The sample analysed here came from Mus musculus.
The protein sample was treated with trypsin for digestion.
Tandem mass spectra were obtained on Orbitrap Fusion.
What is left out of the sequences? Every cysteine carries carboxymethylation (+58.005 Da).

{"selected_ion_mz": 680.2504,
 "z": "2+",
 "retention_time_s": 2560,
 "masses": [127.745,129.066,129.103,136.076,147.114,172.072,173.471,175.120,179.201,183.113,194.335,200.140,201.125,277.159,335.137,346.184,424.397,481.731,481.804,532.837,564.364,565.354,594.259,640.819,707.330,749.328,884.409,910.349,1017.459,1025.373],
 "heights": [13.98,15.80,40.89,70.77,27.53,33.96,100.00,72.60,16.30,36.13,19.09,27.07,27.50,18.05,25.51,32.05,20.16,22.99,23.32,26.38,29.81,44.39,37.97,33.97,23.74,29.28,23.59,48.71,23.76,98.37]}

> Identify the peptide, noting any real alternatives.
NGYDCECLGGGR
Match probability: 0.99

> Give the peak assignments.
1025.373 [y9], 175.120 [y1], 136.076 [Y immonium], 910.349 [y8], 172.072 [b2], 346.184 [y4], 749.328 [y7], 335.137 [b3]

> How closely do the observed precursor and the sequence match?
By calculation the m/z is 680.2506, which means an error of -0.3 ppm.

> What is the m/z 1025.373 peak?
m/z 1025.373 = y9; the last 9 residues (DCECLGGGR), charge 1+.

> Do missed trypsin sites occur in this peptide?
None present.